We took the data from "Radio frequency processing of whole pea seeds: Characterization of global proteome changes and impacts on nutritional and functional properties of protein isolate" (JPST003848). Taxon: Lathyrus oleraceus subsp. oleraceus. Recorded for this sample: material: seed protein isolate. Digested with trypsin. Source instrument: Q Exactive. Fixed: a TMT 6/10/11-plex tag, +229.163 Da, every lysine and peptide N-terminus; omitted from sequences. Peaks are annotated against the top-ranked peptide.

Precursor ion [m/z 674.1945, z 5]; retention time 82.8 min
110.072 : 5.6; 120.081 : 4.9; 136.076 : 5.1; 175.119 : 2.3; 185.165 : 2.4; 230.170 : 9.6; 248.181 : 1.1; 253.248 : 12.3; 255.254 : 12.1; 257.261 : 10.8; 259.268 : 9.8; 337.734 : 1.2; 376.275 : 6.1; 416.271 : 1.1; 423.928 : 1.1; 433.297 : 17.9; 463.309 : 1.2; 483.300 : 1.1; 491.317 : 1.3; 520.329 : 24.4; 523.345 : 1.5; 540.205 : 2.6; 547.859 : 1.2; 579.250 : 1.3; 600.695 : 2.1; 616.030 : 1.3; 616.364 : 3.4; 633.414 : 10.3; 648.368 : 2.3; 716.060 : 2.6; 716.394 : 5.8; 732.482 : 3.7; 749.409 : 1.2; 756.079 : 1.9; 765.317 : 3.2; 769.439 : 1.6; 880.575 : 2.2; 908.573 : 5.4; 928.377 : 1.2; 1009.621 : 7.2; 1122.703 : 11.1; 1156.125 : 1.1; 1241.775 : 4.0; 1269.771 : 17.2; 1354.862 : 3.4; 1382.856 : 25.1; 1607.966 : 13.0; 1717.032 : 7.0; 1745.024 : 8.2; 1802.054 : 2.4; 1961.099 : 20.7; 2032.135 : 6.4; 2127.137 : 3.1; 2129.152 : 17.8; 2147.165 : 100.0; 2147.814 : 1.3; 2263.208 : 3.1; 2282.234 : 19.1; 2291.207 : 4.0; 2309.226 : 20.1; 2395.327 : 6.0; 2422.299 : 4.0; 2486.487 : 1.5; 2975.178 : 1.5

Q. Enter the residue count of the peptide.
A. 24 residues in total.

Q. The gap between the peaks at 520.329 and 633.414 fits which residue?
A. Gap: 113.085 | Match: leucine or isoleucine (L/I) | Residue mass: 113.084

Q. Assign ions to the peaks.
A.
110.072 imm(H)
120.081 imm(F)
136.076 imm(Y)
230.170 tag ion
337.734 b2++
376.275 y1
423.928 b7+++
433.297 y2
520.329 y3
579.250 PQHTD internal
616.030 b12+++
633.414 y4
716.394 b15+++
732.482 y5
880.575 a4
908.573 b4
1009.621 b5
1122.703 b6
1241.775 a7
1269.771 b7
1354.862 a8
1382.856 b8
1607.966 b10
1717.032 a11
1745.024 b11
1961.099 b13
2032.135 b14
2129.152 b15-H2O
2147.165 b15

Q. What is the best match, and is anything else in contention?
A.
#1 SKPHTIFLPQHTDADYILVVLSGK | very strong, 99%

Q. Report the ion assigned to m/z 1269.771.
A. At m/z 1269.771: b7, corresponding to the first 7 residues (SKPHTIF), charge 1+.

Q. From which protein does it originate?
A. Vicilin (P13918, Pisum sativum), residues 80 to 103; it is shared, with other genes numbering 3.